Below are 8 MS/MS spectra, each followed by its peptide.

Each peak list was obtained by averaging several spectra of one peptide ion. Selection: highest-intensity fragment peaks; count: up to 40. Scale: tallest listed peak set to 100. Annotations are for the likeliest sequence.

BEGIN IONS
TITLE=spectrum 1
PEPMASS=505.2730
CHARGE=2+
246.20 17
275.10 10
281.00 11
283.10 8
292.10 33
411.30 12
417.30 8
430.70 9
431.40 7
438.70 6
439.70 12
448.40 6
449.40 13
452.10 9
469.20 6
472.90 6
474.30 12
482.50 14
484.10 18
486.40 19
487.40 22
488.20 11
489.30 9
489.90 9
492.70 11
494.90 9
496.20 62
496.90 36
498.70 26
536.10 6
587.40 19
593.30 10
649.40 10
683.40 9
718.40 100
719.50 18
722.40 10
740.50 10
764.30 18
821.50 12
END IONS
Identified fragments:
246.20  y2
474.30  y4
587.40  y5
718.40  y6
292.10  b2
649.40  b5
764.30  b6
275.10  b2-NH3
496.20  parent-H2O++
719.50  y6 iso1
Likeliest peptide: YQMLLDVK
Assignment confidence: confident
Alternative assignments: none close
Modified residues: none; Formula: C46H76N10O13S; Monoisotopic mass: 1008.5314 Da; Backbone bonds with an ion: 5 of 7; Taxon: Schizosaccharomyces pombe

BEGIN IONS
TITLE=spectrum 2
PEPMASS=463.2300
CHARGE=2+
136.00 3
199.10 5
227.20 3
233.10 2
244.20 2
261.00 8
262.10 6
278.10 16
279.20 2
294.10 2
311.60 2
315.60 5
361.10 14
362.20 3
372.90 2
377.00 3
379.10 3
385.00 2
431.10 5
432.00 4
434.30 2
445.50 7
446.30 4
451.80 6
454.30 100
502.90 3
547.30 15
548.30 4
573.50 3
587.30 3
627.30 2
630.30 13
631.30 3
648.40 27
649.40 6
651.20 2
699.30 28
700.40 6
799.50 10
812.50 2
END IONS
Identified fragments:
262.10  y2
547.30  y4
648.40  y5
278.10  b2
379.10  b3
630.30  y5-H2O
261.00  b2-NH3
361.10  b3-H2O or y3
454.30  parent-H2O++
649.40  y5 iso1
Likeliest peptide: YNTWVSR
Assignment confidence: probable
Alternative assignments: none close
Modified residues: none; Formula: C42H60N12O12; Monoisotopic mass: 924.4454 Da; Backbone bonds with an ion: 3 of 6; Taxon: Schizosaccharomyces pombe

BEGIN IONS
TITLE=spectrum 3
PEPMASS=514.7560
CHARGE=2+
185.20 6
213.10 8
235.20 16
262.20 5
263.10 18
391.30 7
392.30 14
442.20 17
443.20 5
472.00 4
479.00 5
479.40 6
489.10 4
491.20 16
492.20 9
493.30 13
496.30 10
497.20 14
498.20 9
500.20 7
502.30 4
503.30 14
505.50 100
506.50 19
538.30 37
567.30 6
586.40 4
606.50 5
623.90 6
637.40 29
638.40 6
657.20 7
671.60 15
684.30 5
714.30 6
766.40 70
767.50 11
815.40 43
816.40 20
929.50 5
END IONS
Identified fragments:
262.20  y2
391.30  y3
538.30  y4
637.40  y5
766.40  y6
929.50  y7
263.10  b2
392.30  b3
491.20  b4
235.20  a2
505.50  parent-H2O++
Likeliest peptide: VYEVFESR
Assignment confidence: confident
Alternative assignments: none close
Modified residues: none; Formula: C47H69N11O15; Monoisotopic mass: 1027.4975 Da; Backbone bonds with an ion: 6 of 7; Taxon: Schizosaccharomyces pombe

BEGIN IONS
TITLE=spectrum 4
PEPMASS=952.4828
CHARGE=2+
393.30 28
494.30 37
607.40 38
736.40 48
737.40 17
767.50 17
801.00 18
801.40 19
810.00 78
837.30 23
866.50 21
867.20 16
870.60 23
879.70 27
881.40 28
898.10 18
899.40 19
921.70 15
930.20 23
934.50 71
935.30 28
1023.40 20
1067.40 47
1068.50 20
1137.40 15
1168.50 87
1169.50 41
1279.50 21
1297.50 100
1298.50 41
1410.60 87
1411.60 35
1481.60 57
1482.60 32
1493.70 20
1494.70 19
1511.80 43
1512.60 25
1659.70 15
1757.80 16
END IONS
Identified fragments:
393.30  y3
767.50  y6
881.40  y7
1067.40  y9
1168.50  y10
1410.60  y12
1481.60  y13
810.00  y14++
866.50  y15++
494.30  b5
736.40  b7
837.30  b8
1023.40  b10
1137.40  b11
1511.80  b14
1757.80  b16
879.70  b16++
801.00  y14-H2O++
934.50  b9-H2O
1493.70  b14-H2O
607.40  y5 or b6
1279.50  b12-H2O or y11-H2O
1297.50  y11 or b12
737.40  b7 iso1
1068.50  y9 iso1
1169.50  y10 iso1
1411.60  y12 iso1
1482.60  y13 iso1
Likeliest peptide: TAIHALETDANC(cam)TIFVK
Assignment confidence: confident
Alternative assignments: none close
Modified residues: carbamidomethylation on C12; Formula: C83H134N22O27S; Monoisotopic mass: 1902.9509 Da; Backbone bonds with an ion: 10 of 16; Taxon: Schizosaccharomyces pombe

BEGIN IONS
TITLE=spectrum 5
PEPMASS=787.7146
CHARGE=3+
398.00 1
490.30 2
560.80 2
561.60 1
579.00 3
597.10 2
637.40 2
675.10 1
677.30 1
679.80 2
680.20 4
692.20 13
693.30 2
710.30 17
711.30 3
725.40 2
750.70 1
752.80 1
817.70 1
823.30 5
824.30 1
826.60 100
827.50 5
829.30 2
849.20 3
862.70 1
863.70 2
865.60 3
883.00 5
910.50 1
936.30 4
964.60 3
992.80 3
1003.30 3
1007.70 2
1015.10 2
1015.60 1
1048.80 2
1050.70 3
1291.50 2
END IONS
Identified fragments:
637.40  y5
823.30  y6
826.60  y14++
883.00  y15++
964.60  y16++
597.10  b5
710.30  b6
1003.30  b9
1050.70  b18++
579.00  b5-H2O
692.20  b6-H2O
693.30  b6-H2O iso1
711.30  b6 iso1
824.30  y6 iso1
Likeliest peptide: SVC(cam)SYIPPVAGM(ox)FIWFEVDK
Assignment confidence: probable
Alternative assignments: none close
Modified residues: carbamidomethylation on C3 and oxidation on M12; Formula: C111H161N23O30S2; Monoisotopic mass: 2360.1221 Da; Backbone bonds with an ion: 7 of 19; Taxon: Schizosaccharomyces pombe

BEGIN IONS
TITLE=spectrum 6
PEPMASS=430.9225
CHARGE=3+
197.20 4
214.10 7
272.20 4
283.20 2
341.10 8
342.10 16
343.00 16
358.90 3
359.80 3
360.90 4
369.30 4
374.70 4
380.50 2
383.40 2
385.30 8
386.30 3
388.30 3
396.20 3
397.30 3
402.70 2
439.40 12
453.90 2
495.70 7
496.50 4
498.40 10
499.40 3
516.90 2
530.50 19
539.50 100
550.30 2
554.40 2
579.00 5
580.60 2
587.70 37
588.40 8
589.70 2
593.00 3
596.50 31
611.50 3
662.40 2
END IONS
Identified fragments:
385.30  y3
498.40  y4
611.50  y5
439.40  y7++
539.50  y9++
596.50  y10++
214.10  b2
453.90  b8++
530.50  y9-H2O++
197.20  b2-NH3
662.40  b6-H2O
499.40  y4 iso1
Likeliest peptide: VNSIEHIIIPR
Assignment confidence: confident
Alternative assignments: none close
Modified residues: none; Formula: C58H99N17O16; Monoisotopic mass: 1289.7456 Da; Backbone bonds with an ion: 6 of 10; Taxon: Schizosaccharomyces pombe

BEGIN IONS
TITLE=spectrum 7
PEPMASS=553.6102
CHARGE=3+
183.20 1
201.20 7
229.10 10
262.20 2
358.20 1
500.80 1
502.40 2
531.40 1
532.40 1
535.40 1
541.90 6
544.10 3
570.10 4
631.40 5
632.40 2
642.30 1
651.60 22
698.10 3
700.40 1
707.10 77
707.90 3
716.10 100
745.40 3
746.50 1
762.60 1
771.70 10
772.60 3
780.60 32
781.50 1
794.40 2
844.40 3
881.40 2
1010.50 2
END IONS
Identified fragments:
502.40  y4
631.40  y5
794.40  y6
881.40  y7
1010.50  y8
651.60  y10++
716.10  y11++
780.60  y12++
229.10  b2
358.20  b3
707.10  y11-H2O++
201.20  a2
771.70  y12-H2O++ or y12-NH3++
632.40  y5 iso1
Likeliest peptide: VEEYKESYEEIIK
Assignment confidence: confident
Alternative assignments: none close
Modified residues: none; Formula: C75H115N15O27; Monoisotopic mass: 1657.8087 Da; Backbone bonds with an ion: 8 of 12; Taxon: Schizosaccharomyces pombe

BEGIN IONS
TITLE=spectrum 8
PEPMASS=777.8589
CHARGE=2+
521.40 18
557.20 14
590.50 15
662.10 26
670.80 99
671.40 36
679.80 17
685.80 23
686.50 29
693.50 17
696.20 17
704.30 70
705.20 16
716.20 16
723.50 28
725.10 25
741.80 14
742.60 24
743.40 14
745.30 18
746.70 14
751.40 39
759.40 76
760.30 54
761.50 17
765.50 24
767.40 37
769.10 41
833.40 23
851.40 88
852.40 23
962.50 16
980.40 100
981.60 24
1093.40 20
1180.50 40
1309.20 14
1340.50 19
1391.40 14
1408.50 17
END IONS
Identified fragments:
704.30  y6
851.40  y7
980.40  y8
1093.40  y9
1180.50  y10
1340.50  y11
670.80  y11++
1408.50  b12
557.20  b5-H2O
833.40  b7-H2O or y7-H2O
769.10  parent-H2O++
705.20  y6 iso1
852.40  y7 iso1
981.60  y8 iso1
Likeliest peptide: TLC(cam)SLEFNDNDVK
Assignment confidence: confident
Alternative assignments: none close
Modified residues: carbamidomethylation on C3; Formula: C65H103N17O25S; Monoisotopic mass: 1553.7032 Da; Backbone bonds with an ion: 7 of 12; Taxon: Schizosaccharomyces pombe

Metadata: Sample source (organism): Schizosaccharomyces pombe. Fragmentation type: CID. Expect fragment mass errors of up to 0.5 m/z.